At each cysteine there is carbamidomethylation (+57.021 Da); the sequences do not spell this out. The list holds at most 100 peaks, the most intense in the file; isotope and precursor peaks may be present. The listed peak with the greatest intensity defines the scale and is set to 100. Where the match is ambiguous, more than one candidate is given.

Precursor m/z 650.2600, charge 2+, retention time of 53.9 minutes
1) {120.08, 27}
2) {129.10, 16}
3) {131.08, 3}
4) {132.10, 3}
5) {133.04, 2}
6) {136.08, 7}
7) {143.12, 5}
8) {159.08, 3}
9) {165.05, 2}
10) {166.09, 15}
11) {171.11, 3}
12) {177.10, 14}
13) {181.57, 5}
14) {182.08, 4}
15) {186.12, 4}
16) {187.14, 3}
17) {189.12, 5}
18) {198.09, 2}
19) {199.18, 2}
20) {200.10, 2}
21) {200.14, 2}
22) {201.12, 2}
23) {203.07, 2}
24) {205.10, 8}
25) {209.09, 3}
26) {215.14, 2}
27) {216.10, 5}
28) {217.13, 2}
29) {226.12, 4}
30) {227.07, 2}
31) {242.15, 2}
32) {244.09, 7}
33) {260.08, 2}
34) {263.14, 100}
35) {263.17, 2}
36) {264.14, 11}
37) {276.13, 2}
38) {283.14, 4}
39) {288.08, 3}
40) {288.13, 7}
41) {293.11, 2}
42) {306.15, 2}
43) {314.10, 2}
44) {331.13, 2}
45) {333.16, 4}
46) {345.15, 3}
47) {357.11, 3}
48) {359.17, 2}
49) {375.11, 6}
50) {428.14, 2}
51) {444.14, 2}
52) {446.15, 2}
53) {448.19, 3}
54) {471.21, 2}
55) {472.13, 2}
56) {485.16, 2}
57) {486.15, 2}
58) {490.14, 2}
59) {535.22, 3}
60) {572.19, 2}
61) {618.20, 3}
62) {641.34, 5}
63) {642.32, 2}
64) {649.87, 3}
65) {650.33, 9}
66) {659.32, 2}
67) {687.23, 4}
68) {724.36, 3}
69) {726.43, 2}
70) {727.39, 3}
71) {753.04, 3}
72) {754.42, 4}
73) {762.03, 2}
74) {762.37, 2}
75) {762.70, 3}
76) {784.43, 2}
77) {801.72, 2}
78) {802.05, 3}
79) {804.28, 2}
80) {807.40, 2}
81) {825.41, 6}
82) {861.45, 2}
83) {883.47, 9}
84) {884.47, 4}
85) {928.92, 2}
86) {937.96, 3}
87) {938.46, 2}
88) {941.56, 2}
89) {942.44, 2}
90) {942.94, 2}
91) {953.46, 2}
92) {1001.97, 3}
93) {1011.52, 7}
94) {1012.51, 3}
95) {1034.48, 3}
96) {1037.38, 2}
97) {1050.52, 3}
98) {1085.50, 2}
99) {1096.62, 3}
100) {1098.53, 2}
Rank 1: GFQDSDGDSQPF
Confidence: 0.99
Next best: -
Chemical formula: C55H74N14O23 | Theoretical neutral mass: 1298.5051 Da | Bonds covered: 6 of 11 | From protein: Septin-8 (SEPTIN8, Q92599) | Organism: Homo sapiens | Order taken from the database: G1-F2, D6-Q10
Annotation: y_2 (263.14), imm. F (120.08), y_1 (166.09), a_2 (177.10), y_2 iso1 (264.14), b_2 (205.10), internal DSDG (375.11), b_3 (333.16), b_5 (535.22), b_4 (448.19), internal DGD (288.08), internal QDSD (446.15), b_8-H2O (804.28), internal QDS (331.13), b_10 (1037.38)

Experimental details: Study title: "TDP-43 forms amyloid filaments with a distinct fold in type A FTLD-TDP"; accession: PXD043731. Species sampled: Homo sapiens. Enzyme used for proteolysis: chymotrypsin. Acquisition details: instrument Orbitrap Eclipse, fragmentation HCD.